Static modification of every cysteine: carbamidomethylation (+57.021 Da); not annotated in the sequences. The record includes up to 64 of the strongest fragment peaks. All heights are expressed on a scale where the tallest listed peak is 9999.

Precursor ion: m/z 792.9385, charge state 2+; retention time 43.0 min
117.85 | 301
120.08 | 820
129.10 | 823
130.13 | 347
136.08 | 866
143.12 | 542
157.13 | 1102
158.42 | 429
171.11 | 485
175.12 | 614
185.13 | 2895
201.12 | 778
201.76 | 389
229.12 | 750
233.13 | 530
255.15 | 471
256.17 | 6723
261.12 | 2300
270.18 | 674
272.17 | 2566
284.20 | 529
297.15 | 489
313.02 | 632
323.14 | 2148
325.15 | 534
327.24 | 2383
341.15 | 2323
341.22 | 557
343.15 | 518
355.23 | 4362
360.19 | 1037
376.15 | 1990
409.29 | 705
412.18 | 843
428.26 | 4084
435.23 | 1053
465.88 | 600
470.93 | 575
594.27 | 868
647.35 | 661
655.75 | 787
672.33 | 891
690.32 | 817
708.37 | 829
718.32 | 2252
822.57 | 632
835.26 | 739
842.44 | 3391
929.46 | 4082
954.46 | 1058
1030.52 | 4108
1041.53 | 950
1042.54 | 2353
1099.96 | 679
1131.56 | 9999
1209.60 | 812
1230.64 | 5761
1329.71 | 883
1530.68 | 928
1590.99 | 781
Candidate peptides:
* ALAVVTTSGLEDGVPR (0.99)
Modifications: none
Calculated mass: 1583.8519 Da
Error: +6.7 ppm
Backbone bonds with an ion: 11 of 15
Precursor neutral mass: 1583.862 Da
Residues the ladder does not order: A1-L2, G9-L10, E11-D12, G13-V14
Marked peaks: internal-AV-CO 143.12, a2 157.13, internal-AV 171.11, y1 175.12, b2 185.13, internal-VT 201.12, y2-NH3 255.15, b3 256.17, internal-AVV 270.18, y2 272.17, internal-LAV 284.20, a4 327.24, b4 355.23, y4 428.26, y6 672.33, y8 842.44, y9 929.46, y10 1030.52, y11 1131.56, y12 1230.64, y13 1329.71

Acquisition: The sample is from Homo sapiens. Ion dissociation was performed by HCD.